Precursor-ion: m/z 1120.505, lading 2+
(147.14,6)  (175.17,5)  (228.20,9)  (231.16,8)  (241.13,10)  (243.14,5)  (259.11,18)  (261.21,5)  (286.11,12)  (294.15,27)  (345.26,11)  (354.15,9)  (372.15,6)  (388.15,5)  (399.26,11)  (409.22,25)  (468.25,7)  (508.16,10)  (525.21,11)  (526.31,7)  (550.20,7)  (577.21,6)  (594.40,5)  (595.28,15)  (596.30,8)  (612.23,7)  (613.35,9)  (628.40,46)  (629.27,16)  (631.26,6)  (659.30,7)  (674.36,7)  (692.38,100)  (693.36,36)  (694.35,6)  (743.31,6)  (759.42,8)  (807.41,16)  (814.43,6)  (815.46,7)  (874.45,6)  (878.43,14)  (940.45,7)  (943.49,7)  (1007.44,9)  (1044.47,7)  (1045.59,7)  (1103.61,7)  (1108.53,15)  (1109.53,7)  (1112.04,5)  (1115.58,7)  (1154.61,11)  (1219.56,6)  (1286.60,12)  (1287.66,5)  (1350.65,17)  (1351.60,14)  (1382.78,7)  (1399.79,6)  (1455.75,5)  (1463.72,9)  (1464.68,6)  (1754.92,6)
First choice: EELNGSFLNQTEADPSVDM[Oxidation]K
Probability: 99%
Other contenders: none in contention
Molecular formula: C93H146N24O38S; Calculated monoisotopic mass: 2238.9951 Da; Explained intensity: 61%; Backbone bonds with an ion: 15 of 19; Organism: Mus musculus; Measured neutral mass: 2238.995 Da
Ions assigned:
- y1, 147.14
- a2, 231.16
- b2-H2O, 241.13
- b2, 259.11
- y2, 294.15
- b3-H2O, 354.15
- b3, 372.15
- y3, 409.22
- b4-H2O, 468.25
- y4, 508.16
- b5-H2O, 525.21
- y5-H2O, 577.21
- y5, 595.28
- b6-H2O, 612.23
- b6-NH3, 613.35
- y6-H2O, 674.36
- y6, 692.38
- y6 13C, 693.36
- b7-H2O, 759.42
- y7, 807.41
- y8, 878.43
- y9, 1007.44
- y10, 1108.53
- y10 13C, 1109.53
- b10-NH3, 1115.58
- y11-NH3, 1219.56
- y12, 1350.65
- y12 13C, 1351.60
- y13, 1463.72
- y13 13C, 1464.68
- y16, 1754.92

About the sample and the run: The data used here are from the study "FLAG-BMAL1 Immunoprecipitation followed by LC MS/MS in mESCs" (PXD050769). Taxon: Mus musculus. Experimental condition: strain: embryonic stem cells; material: nuclear extract; genotype: FLAG-BMAL1 expressing; treatment: anti-FLAG immunoprecipitation; extract: anti-FLAG pull-down, on-bead tryptic digest. Protease used: trypsin. MS2 spectra: HCD, acquired on LTQ Orbitrap. Low-resolution MS/MS; allow 0.5 m/z on fragment masses.